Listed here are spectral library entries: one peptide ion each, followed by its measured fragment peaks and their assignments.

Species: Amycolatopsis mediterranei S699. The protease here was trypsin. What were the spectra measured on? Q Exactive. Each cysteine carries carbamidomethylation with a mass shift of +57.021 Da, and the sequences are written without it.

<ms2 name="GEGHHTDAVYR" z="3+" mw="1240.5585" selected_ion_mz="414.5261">
<mz>141.066 110.072 159.076 508.288 195.087 338.182 862.422 511.236 175.119 725.360 102.055 623.314 437.255 208.552 724.367 124.039 187.071 861.418 197.129 314.135 431.715 422.709 288.192 321.156 167.093 136.076 422.210 96.045 154.086 143.118 242.661 86.097 844.408 330.632 519.750 217.081 502.228 510.738 383.845 431.215 178.061 379.258 129.102 389.850 331.198 330.129 158.092 171.112 367.646 170.045 150.066 147.112 112.088 275.121 389.514 490.214 270.182 120.081 528.755 118.087 392.684 171.077 172.096 206.093</mz>
<rel>100 95 93 68 63 62 54 39 37 36 35 33 31 31 29 28 28 26 24 24 24 23 23 20 19 19 18 17 17 16 16 16 9 9 8 8 8 8 8 8 8 8 8 8 7 7 7 6 6 6 6 6 5 5 5 5 5 5 5 5 5 5 5 4</rel>
<label>"" "Imm-H" "a2+" "y4+" "internal-GH" "y2+" "" "" "y1+" "" "Imm-E" "y5+" "y3+" "" "y6+" "" "b2+" "y7+" "" "" "" "" "" "y2-NH3+" "internal-GH-CO" "Imm-Y" "y7-H2O++" "" "" "internal-AV-CO" "" "" "" "" "" "internal-TD" "" "" "" "y7++" "" "" "" "" "" "" "y1-NH3+" "internal-AV" "b7++" "" "" "" "Imm-R-NH3" "" "" "" "" "" "" "" "" "" "" ""</label>
</ms2>
Chance of being right: 0.99

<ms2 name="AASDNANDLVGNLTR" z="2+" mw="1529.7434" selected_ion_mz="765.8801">
<mz>560.314 1002.538 660.385 659.384 773.471 888.496 1073.579 1001.533 887.488 772.463 143.081 1187.620 442.155 175.119 115.087 276.167 1072.571 513.194 1389.670 389.250 1302.639 388.146 178.053 345.138 504.297 531.224 1045.543 985.510 317.109 414.156 503.294 221.129 1186.624 543.287 642.345 815.460 943.520 600.192 396.150 230.113 728.427 203.065</mz>
<rel>100 75 46 43 35 35 32 32 25 24 22 21 20 18 16 15 13 13 12 12 7 7 6 6 6 6 5 5 5 4 4 4 4 4 4 4 4 4 4 4 4 4</rel>
<label>"y5+" "" "" "y6+" "" "" "" "y9+" "y8+" "y7+" "b2+" "" "b5-NH3+" "y1+" "a2+" "y2+" "y10+" "b6-NH3+" "" "y3+" "" "internal-ASDN" "" "b4+" "" "" "" "" "internal-SDN" "" "y4+" "" "y11+" "y5-NH3+" "" "" "" "" "" "b3+" "" "internal-SD"</label>
</ms2>
Chance of being right: 0.99

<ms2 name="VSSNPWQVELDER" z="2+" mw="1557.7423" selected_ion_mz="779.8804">
<mz>1171.577 304.161 760.384 888.438 997.568 661.310 586.290 187.107 1074.520 175.119 412.197 173.092 871.419 147.112 284.139 129.102 208.890 532.267 787.426 202.082 388.185 693.896 370.171 419.190 169.096 1144.667 930.561 159.113 1372.641 136.076 208.911 130.086 802.474 256.143 1470.627 260.196 1273.680 1029.636 145.097 159.090 942.530 870.433 286.176 343.159 643.305 530.237 289.113 120.081 238.117 249.121 141.103</mz>
<rel>100 72 65 61 45 44 42 32 31 29 24 22 22 21 21 19 19 18 15 15 14 14 14 13 13 9 9 8 8 8 7 7 6 6 6 6 6 6 6 5 5 5 5 5 5 5 5 5 4 4 4</rel>
<label>"y9+" "y2+" "y6+" "y7+" "" "y5+" "y9++" "b2+" "y8+" "y1+" "internal-PWQ" "" "y7-NH3+" "" "internal-PW" "" "" "y4+" "" "internal-SN" "b4+" "" "b4-H2O+" "y3+" "b2-H2O+" "" "" "a2+" "y11+" "" "" "" "" "internal-PW-CO" "" "" "" "" "" "Imm-W" "" "y7-H2O+" "" "" "y10++" "" "internal-SSN" "" "" "" ""</label>
</ms2>
Chance of being right: 0.99

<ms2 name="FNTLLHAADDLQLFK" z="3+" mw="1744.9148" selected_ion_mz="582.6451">
<mz>120.081 1020.527 579.298 217.096 262.118 949.487 294.181 1157.588 878.464 790.918 799.922 245.090 743.405 178.052 535.317 1270.677 130.085 129.102 781.415 210.023 742.897 251.148 407.259 147.113</mz>
<rel>100 19 14 12 11 10 9 8 8 7 4 4 3 3 3 3 3 3 3 3 3 2 2 2</rel>
<label>"Imm-F" "y9+" "y10++" "" "b2+" "y8+" "y2+" "y10+" "y7+" "y14-H2O++" "y14++" "b2-NH3+" "y13++ isotope" "" "y4+" "y11+" "y1-NH3+" "y1-H2O+" "" "" "y13++" "internal-LH" "y3+" "y1+"</label>
</ms2>
Chance of being right: 0.99